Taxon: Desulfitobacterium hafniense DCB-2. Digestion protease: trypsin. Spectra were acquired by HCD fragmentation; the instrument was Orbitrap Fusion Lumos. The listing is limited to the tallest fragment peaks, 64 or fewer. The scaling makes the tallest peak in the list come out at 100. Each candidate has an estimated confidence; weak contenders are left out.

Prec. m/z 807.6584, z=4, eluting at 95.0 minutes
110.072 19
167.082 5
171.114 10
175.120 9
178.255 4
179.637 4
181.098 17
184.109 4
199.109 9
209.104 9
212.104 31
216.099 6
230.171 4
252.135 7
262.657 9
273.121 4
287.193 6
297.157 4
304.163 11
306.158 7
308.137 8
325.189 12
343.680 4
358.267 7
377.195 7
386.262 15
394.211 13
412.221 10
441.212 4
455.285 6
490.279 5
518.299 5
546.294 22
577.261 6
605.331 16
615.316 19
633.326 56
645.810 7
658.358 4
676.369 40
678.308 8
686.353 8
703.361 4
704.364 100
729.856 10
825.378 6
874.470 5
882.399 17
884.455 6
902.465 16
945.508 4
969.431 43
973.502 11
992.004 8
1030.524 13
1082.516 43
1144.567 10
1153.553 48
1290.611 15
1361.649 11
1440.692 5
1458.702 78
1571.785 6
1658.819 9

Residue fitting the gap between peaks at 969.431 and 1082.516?
Gap 113.085: leucine or isoleucine (L/I), residue mass 113.084.

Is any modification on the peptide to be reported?
Modified: yes (a TMT 6/10/11-plex tag on the N-terminus and carbamidomethylation on C3).

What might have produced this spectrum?
(+229.16)-GVC(+57.02)SAPTAGNTPNLSLPAHALSGFTGSEER, 99%

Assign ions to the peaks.
imm H 110.072
internal PT-CO 171.114
y1 175.120
internal PT-H2O 181.098
internal PN-CO 184.109
internal PT 199.109
internal AH 209.104
internal PN 212.104
internal NT 216.099
cleaved tag 230.171
internal GNT 273.121
b1 287.193
y2 304.163
internal PAH 306.158
internal PNL 325.189
a2 358.267
internal PAHA 377.195
b2 386.262
internal PNLS 412.221
internal PTAGN 441.212
internal PAHAL 490.279
a3 518.299
b3 546.294
y5 577.261
a4 605.331
b4-H2O 615.316
b4 633.326
y12^2 645.810
a5 676.369
y6 678.308
b5-H2O 686.353
b5 704.364
y14^2 729.856
y7 825.378
a7 874.470
y8 882.399
b7-H2O 884.455
b7 902.465
a8 945.508
y9 969.431
b8 973.502
y19^2 992.004
b9 1030.524
y10 1082.516
b10 1144.567
y11 1153.553
y12 1290.611
y13 1361.649
y14-H2O 1440.692
y14 1458.702
y15 1571.785
y16 1658.819

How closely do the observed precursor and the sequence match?
The computed m/z is 807.6543; the error is therefore +5.1 ppm.

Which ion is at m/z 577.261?
The peak at m/z 577.261 is y5: the last 5 residues (GSEER), charge 1+.

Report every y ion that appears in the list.
y1, y2, y5, y6, y7, y8, y9, y10, y11, y12, y13, y14, y15, y16 and y19.

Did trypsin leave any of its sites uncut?
None.